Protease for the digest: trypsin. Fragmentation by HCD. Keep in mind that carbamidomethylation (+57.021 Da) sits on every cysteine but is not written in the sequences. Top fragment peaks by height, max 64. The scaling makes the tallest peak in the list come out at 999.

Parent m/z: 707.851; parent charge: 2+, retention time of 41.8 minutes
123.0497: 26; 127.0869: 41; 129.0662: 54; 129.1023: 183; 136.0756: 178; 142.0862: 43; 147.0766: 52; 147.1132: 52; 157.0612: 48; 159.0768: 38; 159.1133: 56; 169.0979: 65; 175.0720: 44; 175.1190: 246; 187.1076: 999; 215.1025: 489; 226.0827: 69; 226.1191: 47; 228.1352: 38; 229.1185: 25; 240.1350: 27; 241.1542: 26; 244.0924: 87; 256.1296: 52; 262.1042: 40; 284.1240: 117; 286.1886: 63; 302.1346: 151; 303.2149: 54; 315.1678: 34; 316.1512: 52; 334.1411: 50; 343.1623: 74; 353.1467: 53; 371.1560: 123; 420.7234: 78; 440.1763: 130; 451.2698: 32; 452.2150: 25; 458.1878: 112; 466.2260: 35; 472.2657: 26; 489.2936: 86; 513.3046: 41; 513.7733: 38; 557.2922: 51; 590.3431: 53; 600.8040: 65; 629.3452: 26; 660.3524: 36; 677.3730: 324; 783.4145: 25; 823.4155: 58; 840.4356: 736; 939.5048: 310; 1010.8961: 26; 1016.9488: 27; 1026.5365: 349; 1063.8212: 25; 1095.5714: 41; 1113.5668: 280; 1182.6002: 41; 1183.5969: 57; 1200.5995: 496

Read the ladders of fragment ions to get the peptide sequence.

A neutral mass of 1413.687 Da follows from the precursor at m/z 707.851 with charge 2+.

With water plus a proton (19.018) as the starting point, the y ladder from the C-terminus reads:
y1 175.1190: +156.1012 = R
y2 303.2149: +128.0959 = K
y3 489.2936: +186.0787 = W
y4 590.3431: +101.0495 = T
y5 677.3730: +87.0299 = S
y6 840.4356: +163.0626 = Y
y7 939.5048: +99.0692 = V
y8 1026.5365: +87.0317 = S
y9 1113.5668: +87.0303 = S
y10 1200.5995: +87.0327 = S
From the end of the y ladder to the whole peptide (MH+): 214.10 = a gap that may be D + V (this step gives no order)

The b ions, taken from the N-terminus, build up from a proton (1.007):
b2 215.1025: +214.0952 = a gap that may be D + V (this step gives no order)
b3 302.1346: +87.0321 = S

These singly charged ions give only part of the sequence: <214.0952>SSSVYSTWKR.

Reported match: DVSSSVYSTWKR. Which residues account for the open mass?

- DV: calculated 214.095, observed 214.0952
Its calculated mass is 1413.689 Da, and the precursor gives 1413.687.

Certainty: 99%
Fragment annotation: 136.08 [Imm-Y]; 147.08 [int SS-CO]; 157.06 [int SS-H2O]; 175.07 [int SS]; 175.12 [y1]; 187.11 [a2]; 215.10 [b2]; 244.09 [int SSS-H2O]; 262.10 [int SSS]; 284.12 [b3-H2O]; 286.19 [y2-NH3]; 302.13 [b3]; 303.21 [y2]; 371.16 [b4-H2O]; 420.72 [y6(2+)]; 458.19 [b5-H2O]; 472.27 [y3-NH3]; 489.29 [y3]; 513.77 [y8(2+)]; 557.29 [y9(2+)]; 590.34 [y4]; 600.80 [y10(2+)]; 660.35 [y5-NH3]; 677.37 [y5]; 823.42 [y6-NH3]; 840.44 [y6]; 939.50 [y7]; 1026.54 [y8]; 1113.57 [y9]; 1182.60 [y10-H2O]; 1183.60 [y10-H2O iso1]; 1200.60 [y10]